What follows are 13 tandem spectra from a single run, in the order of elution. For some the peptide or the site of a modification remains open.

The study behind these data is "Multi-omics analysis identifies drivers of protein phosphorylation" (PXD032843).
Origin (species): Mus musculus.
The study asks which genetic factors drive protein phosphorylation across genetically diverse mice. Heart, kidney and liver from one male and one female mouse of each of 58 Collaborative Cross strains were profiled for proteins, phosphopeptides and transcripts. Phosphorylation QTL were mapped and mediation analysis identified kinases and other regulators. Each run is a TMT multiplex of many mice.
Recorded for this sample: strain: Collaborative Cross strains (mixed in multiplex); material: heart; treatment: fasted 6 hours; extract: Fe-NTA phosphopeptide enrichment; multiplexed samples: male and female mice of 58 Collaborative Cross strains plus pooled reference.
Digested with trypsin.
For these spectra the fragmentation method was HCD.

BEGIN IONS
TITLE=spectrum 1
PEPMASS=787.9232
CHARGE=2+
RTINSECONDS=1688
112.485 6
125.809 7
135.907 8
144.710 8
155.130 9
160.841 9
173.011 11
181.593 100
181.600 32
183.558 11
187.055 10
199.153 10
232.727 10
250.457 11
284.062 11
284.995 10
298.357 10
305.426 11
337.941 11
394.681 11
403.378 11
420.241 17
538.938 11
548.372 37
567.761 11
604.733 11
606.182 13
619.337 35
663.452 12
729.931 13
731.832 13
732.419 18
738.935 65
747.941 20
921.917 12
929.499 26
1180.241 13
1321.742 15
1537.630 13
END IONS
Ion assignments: 738.94 is precursor-H3PO4^2+ | 548.37 is y2 | 619.34 is b3 | 929.50 is b6-H3PO4 | 732.42 is b4 | 420.24 is b1
Candidates:
1. [TMTpro]-DQAIQS[Phospho]PK[TMTpro] (prob. 0.65)
Neutral mass: 1573.832 Da

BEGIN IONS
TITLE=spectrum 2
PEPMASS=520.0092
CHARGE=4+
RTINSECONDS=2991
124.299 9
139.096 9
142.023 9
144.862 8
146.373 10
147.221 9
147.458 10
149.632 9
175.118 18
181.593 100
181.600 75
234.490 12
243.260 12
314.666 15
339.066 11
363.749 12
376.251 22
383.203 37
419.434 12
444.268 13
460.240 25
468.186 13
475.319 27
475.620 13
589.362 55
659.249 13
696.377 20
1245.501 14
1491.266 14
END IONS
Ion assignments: 589.36 is b3 | 383.20 is y7-H3PO4^2+ | 475.32 is b2 | 460.24 is y9-H3PO4^2+ | 376.25 is b1 | 696.38 is y6 | 175.12 is y1
Candidates:
1. [TMTpro]-AVNPTMAAPGS[Phospho]PSLSHR (prob. 0.90)
Precursor mass error: -3.4 ppm
Neutral mass: 2076.008 Da

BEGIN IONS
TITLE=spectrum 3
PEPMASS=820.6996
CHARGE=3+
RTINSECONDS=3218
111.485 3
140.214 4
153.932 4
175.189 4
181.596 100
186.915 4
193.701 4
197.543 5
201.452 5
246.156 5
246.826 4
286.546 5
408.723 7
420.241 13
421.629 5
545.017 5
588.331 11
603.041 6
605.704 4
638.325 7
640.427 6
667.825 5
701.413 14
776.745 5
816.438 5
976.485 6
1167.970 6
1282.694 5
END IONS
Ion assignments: 701.41 is b4 | 420.24 is b1 | 588.33 is b3 | 638.33 is y6-H3PO4 | 246.16 is y2 | 816.44 is b5
Candidates:
1. [TMTpro]-DPALDTNGSLATPS[Phospho]PS[Phospho]PEAR (prob. 0.40)
2. [TMTpro]-DPALDTNGSLAT[Phospho]PSPS[Phospho]PEAR (prob. 0.20)
3. [TMTpro]-DPALDTNGS[Phospho]LATPSPS[Phospho]PEAR (prob. 0.10)
4. [TMTpro]-DPALDT[Phospho]NGSLATPSPS[Phospho]PEAR (prob. 0.05)
These differ only in where the modification sits.
Neutral mass: 2459.077 Da

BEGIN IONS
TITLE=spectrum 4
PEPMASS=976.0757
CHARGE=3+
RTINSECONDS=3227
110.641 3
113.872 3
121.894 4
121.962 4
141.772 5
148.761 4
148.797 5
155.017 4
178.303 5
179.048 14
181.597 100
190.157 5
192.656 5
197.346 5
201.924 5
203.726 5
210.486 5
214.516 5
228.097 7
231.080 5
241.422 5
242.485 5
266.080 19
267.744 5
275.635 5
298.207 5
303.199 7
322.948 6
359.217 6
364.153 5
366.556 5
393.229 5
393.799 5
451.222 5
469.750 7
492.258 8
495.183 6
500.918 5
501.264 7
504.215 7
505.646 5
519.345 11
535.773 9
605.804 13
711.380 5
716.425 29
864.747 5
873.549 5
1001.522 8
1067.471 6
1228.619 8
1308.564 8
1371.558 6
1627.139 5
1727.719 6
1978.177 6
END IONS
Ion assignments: 716.43 is b4-H3PO4 | 266.08 is y2 | 179.05 is y1 | 519.35 is b2 | 1371.56 is y13
Candidates:
1. [TMTpro]-TLS[Phospho]QSS[Phospho]ESGTLPSGPPGHTM[Oxidation]EVSC[Carbamidomethyl] (prob. 0.10)
2. [TMTpro]-TLS[Phospho]QSSES[Phospho]GTLPSGPPGHTM[Oxidation]EVSC[Carbamidomethyl] (prob. 0.10)
3. [TMTpro]-TLSQS[Phospho]S[Phospho]ESGTLPSGPPGHTM[Oxidation]EVSC[Carbamidomethyl] (prob. 0.10)
4. [TMTpro]-TLSQS[Phospho]SES[Phospho]GTLPSGPPGHTM[Oxidation]EVSC[Carbamidomethyl] (prob. 0.10)
These differ only in where the modification sits.
Neutral mass: 2925.205 Da

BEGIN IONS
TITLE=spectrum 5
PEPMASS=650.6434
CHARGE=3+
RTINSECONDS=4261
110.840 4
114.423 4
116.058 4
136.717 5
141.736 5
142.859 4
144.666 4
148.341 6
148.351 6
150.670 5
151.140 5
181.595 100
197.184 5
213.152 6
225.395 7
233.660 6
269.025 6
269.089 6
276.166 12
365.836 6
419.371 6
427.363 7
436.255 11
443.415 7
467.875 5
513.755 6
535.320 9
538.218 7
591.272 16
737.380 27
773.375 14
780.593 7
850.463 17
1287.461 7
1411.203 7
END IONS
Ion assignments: 737.38 is b4 | 850.46 is b5 | 591.27 is y5 | 773.38 is y7-H3PO4 | 276.17 is y2 | 436.26 is b1 | 535.32 is b2
Candidates:
1. [TMTpro]-MVDSLQTS[Phospho]LDAETR (prob. 0.95)
Precursor mass error: -2.8 ppm
Neutral mass: 1948.908 Da

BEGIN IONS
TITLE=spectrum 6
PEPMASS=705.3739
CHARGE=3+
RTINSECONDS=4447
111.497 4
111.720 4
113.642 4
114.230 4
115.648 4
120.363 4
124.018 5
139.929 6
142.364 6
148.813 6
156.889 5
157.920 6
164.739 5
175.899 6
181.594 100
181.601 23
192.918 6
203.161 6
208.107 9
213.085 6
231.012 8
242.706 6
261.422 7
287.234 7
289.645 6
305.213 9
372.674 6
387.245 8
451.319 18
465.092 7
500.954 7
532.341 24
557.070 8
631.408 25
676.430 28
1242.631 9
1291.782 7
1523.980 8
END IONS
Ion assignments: none
Candidates: unknown
Neutral mass: 2113.100 Da

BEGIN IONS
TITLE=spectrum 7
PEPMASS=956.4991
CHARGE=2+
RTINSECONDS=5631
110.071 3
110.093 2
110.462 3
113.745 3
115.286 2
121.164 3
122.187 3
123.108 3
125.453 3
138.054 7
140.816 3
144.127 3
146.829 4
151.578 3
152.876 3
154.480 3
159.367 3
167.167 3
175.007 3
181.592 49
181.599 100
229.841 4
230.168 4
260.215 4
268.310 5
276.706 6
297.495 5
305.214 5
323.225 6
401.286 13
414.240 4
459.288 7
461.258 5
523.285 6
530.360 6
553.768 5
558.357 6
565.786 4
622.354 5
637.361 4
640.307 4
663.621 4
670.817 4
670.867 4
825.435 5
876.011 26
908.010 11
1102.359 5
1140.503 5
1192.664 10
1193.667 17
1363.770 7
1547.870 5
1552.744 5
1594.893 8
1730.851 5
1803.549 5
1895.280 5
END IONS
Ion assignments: 401.29 is y3 | 1192.66 is y11-H3PO4 | 459.29 is b2-CH4SO | 558.36 is b3-CH4SO | 523.29 is b2 | 305.21 is whole tag | 622.35 is b3
Candidates:
1. [TMTpro]-M[Oxidation]AVPIS[Phospho]VSNPDLLR (prob. 0.35)
2. [TMTpro]-M[Oxidation]AVPISVS[Phospho]NPDLLR (prob. 0.25)
These differ only in where the modification sits.
Neutral mass: 1910.984 Da

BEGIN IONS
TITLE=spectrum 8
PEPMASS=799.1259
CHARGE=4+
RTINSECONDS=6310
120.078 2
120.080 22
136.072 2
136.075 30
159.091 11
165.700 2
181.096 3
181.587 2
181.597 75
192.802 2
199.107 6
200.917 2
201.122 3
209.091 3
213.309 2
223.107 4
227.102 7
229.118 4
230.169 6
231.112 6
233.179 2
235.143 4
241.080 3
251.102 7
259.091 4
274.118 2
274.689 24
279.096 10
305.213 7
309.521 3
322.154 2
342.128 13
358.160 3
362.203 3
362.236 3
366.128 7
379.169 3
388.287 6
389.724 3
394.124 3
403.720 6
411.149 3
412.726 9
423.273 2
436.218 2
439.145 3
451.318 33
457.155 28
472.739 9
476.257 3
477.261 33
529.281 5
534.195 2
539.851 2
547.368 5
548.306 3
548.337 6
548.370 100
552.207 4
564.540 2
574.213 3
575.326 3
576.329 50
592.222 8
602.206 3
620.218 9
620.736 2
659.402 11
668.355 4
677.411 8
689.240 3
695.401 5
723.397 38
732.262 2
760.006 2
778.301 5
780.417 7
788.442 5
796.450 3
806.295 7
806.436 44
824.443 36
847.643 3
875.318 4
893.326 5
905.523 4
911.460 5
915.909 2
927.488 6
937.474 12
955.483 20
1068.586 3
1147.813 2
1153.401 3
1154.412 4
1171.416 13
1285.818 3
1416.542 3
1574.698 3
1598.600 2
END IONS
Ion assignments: 548.37 is y2 | 576.33 is b3 | 806.44 is b5-H2O | 723.40 is b4 | 824.44 is b5 | 477.26 is b2 | 451.32 is y1 | 136.08 is Imm-Y | 457.16 is int. PEDD | 274.69 is y2^2+ | 120.08 is Imm-F | 955.48 is b6 | 342.13 is int. PED | 937.47 is b6-H2O | 659.40 is y3-H2O | 159.09 is Imm-W | 279.10 is int. DY | 620.22 is int. PEDDY | 677.41 is y3 | 366.13 is int. SYD | 305.21 is whole tag | 227.10 is int. PE | 806.30 is int. PEDDYW | 251.10 is int. SY | 927.49 is a6 | 199.11 is int. PE-CO | 548.34 is a3 | 695.40 is a4 | 788.44 is y4-H2O | 229.12 is int. VE | 223.11 is int. SY-CO | 259.09 is int. EE | 905.52 is y5 | 552.21 is int. DYWS | 209.09 is int. PE-H2O | 1068.59 is y6 | 241.08 is int. EE-H2O | 201.12 is int. VE-CO | 796.45 is a5 | 362.24 is b1 | 1574.70 is b11 | 358.16 is int. VEE | 394.12 is int. DDY | 274.12 is int. WS
Candidates:
1. [TMTpro]-GDVFTMPEDDYWSYDYVEEPK[TMTpro] (prob. 0.99)
Precursor mass error: -0.8 ppm
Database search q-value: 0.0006
Neutral mass: 3192.474 Da

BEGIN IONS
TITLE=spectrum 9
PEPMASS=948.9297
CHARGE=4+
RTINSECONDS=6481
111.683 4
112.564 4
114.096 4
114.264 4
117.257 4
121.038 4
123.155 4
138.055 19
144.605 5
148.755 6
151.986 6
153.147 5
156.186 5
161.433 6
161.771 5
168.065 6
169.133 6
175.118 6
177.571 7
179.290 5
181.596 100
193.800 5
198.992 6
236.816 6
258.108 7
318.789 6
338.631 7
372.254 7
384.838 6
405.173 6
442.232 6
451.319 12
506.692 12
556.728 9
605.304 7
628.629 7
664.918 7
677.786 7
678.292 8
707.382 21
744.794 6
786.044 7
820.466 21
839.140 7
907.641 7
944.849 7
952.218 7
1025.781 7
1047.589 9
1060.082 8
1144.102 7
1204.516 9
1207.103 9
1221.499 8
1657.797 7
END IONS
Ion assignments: 820.47 is y7 | 707.38 is y6 | 506.69 is b8^2+ | 1047.59 is y9 | 175.12 is y1
Candidates:
1. [Acetyl]-GDMRDHEEVLEIPDRDS[Phospho]EEELENIIGQIAYR (prob. 0.60)
Neutral mass: 3791.690 Da

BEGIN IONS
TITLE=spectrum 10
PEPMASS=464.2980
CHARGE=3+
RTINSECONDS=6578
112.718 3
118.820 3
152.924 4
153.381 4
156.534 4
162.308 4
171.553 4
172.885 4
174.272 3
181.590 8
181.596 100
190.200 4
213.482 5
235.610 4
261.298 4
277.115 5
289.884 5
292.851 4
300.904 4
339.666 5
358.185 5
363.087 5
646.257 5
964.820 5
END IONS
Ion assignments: none
Candidates: none found
Neutral mass: 1389.872 Da

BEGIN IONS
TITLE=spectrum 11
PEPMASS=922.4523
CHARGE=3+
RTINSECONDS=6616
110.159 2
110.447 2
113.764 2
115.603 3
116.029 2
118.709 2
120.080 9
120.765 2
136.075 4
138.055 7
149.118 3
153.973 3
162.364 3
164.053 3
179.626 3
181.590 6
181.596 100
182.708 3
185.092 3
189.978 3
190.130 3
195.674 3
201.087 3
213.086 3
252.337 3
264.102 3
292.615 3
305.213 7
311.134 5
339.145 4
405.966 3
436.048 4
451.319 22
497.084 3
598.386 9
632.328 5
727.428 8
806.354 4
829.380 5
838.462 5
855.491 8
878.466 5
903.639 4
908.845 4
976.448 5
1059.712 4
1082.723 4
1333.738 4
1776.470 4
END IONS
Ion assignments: 451.32 is y1 | 598.39 is y2 | 120.08 is Imm-F | 855.49 is y4 | 727.43 is y3 | 305.21 is whole tag | 838.46 is y4-NH3 | 976.45 is b6 | 829.38 is b5 | 878.47 is b6-H3PO4 | 632.33 is b4-H3PO4
Candidates:
1. [TMTpro]-GSS[Phospho]NVFSMFEQAQIQEFK[TMTpro] (prob. 0.55)
2. [TMTpro]-GS[Phospho]SNVFSMFEQAQIQEFK[TMTpro] (prob. 0.35)
These differ only in where the modification sits.
Neutral mass: 2764.335 Da

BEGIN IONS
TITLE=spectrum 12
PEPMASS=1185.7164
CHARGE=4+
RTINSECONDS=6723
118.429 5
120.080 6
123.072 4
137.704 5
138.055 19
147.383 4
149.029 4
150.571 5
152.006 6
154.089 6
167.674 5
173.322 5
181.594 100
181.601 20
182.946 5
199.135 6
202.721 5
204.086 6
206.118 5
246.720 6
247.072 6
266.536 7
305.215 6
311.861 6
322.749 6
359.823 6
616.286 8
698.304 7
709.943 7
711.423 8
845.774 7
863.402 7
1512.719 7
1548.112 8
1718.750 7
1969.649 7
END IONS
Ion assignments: none
Candidates: unassigned
Neutral mass: 4738.836 Da

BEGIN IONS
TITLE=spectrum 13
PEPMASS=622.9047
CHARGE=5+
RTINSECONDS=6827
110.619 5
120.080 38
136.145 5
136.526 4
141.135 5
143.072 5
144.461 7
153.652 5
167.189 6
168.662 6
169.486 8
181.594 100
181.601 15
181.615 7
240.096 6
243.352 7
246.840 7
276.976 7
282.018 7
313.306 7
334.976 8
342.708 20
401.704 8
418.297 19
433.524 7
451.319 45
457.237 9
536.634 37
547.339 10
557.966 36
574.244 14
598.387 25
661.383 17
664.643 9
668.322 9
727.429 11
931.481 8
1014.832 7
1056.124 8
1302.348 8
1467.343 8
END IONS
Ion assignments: 451.32 is y1 | 120.08 is Imm-F | 598.39 is y2 | 418.30 is b1 | 661.38 is b4 | 727.43 is y3 | 547.34 is b2 | 931.48 is b7-H3PO4
Candidates:
1. [TMTpro]-IEGGS[Phospho]SNVFSM[Oxidation]FEQTQIQEFK[TMTpro] (prob. 0.40)
2. [TMTpro]-IEGGSS[Phospho]NVFSM[Oxidation]FEQTQIQEFK[TMTpro] (prob. 0.40)
3. [TMTpro]-IEGGSSNVFS[Phospho]M[Oxidation]FEQTQIQEFK[TMTpro] (prob. 0.05)
These differ only in where the modification sits.
Neutral mass: 3109.487 Da